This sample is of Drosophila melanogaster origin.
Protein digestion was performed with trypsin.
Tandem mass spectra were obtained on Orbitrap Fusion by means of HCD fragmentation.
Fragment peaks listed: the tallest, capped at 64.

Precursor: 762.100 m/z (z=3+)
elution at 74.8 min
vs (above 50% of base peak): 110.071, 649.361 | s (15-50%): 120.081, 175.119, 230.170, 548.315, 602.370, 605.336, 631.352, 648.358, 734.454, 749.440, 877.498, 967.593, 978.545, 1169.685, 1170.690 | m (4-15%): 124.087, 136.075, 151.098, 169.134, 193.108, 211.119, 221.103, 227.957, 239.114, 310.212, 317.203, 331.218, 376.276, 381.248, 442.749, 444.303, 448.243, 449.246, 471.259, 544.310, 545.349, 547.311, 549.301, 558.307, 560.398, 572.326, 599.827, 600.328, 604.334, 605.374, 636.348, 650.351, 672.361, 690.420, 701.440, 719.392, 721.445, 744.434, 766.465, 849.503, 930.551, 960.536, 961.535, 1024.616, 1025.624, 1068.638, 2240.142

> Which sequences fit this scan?
#1 (tmt)-TITGFQTHTTPVLLAIGER (very high, 99%)

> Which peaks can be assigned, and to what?
immonium H (110.071) | y_9 (967.593) | b_4 (602.370) | tag ion (230.170) | immonium F (120.081) | b_6 (877.498) | b_5 (749.440) | b_7 (978.545) | y_1 (175.119) | y_11 isotope (1170.690) | y_11 (1169.685) | int. PVL (310.212) | a_5 (721.445) | y_10 (1068.638) | b_2 (444.303) | b_1 (331.218) | int. TH (239.114) | b_9-H2O^2 isotope (600.328) | b_9-H2O^2 (599.827) | int. TH-CO (211.119) | b_3 (545.349) | a_6 (849.503) | b_8^2 (558.307) | int. TH-H2O (221.103) | b_8-H2O^2 (549.301) | b_10-H2O^2 (650.351) | b_7-H2O (960.536)

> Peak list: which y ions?
y1, y9, y10 and y11.

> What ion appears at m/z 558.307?
m/z 558.307 is labelled b_8^2, which refers to the first 8 residues (TITGFQTH), charge 2+.

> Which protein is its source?
26S proteasome non-ATPase regulatory subunit 2 (Rpn1, Q9VW54), residues 872 to 890.

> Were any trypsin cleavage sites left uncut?
The peptide contains none.